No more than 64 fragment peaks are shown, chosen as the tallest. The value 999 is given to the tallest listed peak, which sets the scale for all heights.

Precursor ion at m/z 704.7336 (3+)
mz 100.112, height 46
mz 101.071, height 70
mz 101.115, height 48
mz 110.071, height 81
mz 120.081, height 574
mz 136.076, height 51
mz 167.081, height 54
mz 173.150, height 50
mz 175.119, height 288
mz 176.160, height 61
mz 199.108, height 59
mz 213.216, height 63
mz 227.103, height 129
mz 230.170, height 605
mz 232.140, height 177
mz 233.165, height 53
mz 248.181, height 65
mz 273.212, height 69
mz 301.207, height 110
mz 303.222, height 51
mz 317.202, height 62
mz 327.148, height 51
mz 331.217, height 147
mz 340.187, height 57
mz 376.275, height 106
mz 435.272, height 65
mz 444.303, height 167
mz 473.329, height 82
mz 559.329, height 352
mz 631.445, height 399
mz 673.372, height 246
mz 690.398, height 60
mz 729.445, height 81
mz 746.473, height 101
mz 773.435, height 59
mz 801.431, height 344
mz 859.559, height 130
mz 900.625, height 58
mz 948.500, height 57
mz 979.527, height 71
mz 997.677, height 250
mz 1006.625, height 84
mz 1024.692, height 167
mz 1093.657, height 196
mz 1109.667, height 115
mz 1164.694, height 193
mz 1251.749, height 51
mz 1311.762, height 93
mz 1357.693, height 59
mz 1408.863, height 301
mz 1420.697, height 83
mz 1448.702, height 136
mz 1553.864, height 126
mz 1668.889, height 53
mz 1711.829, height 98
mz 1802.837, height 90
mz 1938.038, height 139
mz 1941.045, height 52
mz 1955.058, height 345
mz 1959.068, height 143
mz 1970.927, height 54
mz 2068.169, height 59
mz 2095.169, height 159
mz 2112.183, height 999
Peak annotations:
m/z 175.119: y1+ +R
m/z 631.445: y3+ +K[+229.1629]V
m/z 746.473: y4+ +D
m/z 859.559: y5+ +I
m/z 1006.625: y6+ +F
m/z 1093.657: y7+ +S
m/z 1164.694: y8+ +A
m/z 1311.762: y9+ +F
m/z 1553.864: y11+ +NQ
m/z 1668.889: y12+ +N[+0.9840]
m/z 331.217: b1+ +[+229.1629]-T
m/z 444.303: b2+ +L
m/z 559.329: b3+ +N[+0.9840]
m/z 673.372: b4+ +N
m/z 801.431: b5+ +Q
m/z 948.500: b6+ +F
m/z 729.445: y4-NH3+
m/z 303.222: a1+
m/z 773.435: a5+
m/z 2112.183: precursor+
m/z 101.071: imm. Q
m/z 120.081: imm. F
m/z 230.170: cleaved tag
Peptide call: [+229.1629]-TLN[+0.9840]NQFASFIDK[+229.1629]VR (high)
Modified residues: a TMT 6/10/11-plex tag on the N-terminus, deamidation on N3 and a TMT 6/10/11-plex tag on K12
Monoisotopic mass: 2111.1781 Da
Matched intensity: 57%
From protein: Keratin, type II cytoskeletal 78 (KRT78, Q8N1N4)
Position in protein: 117-130
Taxon: Homo sapiens
Measured neutral mass: 2111.179 Da

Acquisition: organism=Homo sapiens. Sample conditions: material: esophageal biopsy; multiplexed: Barrett's esophagus, paired adjacent normal and non-Barrett's control biopsies. Cleaved with trypsin. MS used: Q Exactive HF-X. Peaks come from MaxQuant's processed lists, in which most multiply charged fragments are given as 1+.